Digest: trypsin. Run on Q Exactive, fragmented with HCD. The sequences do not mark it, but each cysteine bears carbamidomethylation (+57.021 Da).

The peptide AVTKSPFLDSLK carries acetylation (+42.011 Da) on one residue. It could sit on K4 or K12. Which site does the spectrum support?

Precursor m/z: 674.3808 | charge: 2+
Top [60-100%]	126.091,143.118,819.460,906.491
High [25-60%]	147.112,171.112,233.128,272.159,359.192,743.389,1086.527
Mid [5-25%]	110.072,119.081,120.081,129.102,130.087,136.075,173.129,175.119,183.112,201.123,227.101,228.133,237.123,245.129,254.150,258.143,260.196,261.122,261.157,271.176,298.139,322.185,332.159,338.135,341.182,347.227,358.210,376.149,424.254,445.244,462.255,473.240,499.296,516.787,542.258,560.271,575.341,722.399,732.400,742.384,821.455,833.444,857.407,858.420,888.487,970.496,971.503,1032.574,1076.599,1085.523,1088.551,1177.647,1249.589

So it is K4: AVTK[Acetyl]SPFLDSLK. The evidence from y1 at 147.112, y7 at 819.460 and y8 at 906.491 fits K4 and not K12.

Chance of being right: 90%
Marked peaks:
imm K(ac)-NH3	126.091
y8	906.491
y7	819.460
a2	143.118
b2	171.112
b3	272.159
TK[Acetyl]S internal	359.192
y1	147.112
y10	1177.647
PFLD internal	473.240
y3	347.227
imm F	120.081
y4	462.255
y9	1076.599
b3-H2O	254.150
PFLDS internal	560.271
y1-H2O	129.102
y5	575.341
y1-NH3	130.087
VT internal	201.123
y8-H2O	888.487
y2	260.196
VT-CO internal	173.129
PF internal	245.129
SPF internal	332.159
y6	722.399
b4-H2O	424.254
VT-H2O internal	183.112
TK[Acetyl]S-H2O internal	341.182
SPFL internal	445.244
PFL internal	358.210
b10	1088.551
K[Acetyl]S internal	258.143
FL internal	261.157